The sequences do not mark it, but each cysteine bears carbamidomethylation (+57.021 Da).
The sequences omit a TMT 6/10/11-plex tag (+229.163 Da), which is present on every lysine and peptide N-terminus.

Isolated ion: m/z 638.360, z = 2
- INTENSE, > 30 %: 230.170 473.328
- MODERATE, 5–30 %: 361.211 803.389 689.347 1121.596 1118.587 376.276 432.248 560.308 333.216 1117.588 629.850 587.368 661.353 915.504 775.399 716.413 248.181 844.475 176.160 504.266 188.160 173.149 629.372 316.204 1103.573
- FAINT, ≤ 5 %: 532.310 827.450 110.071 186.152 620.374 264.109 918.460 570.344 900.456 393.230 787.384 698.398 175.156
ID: MAQENPK
Confidence: near certain, 99%
Modifications: only the fixed ones | Formula: C49[13C]8H96N12[15N]2O16S | Monoisotopic mass: 1274.7059 Da | Matched intensity: 75% | Bonds covered: 6 of 6 | Residues the ladder does not order: none
Annotated peaks:
230.170: cleaved tag
333.216: a1
361.211: b1
376.276: y1
432.248: b2
473.328: y2
532.310: a3
560.308: b3
570.344: y3-NH3
587.368: y3
629.850: precursor-NH3++
661.353: a4
689.347: b4
698.398: y4-H2O
716.413: y4
775.399: a5
803.389: b5
827.450: y5-NH3
844.475: y5
900.456: b6
915.504: y6

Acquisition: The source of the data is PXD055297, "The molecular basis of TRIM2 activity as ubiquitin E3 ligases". The study covers Homo sapiens and Mus musculus. Conditions of this sample: method: TMT isobaric labelling, high pH reversed-phase fractionation, nanoLC-MS/MS DDA; fraction: fraction 10. Protein digestion was performed with trypsin. Fragmentation type: HCD.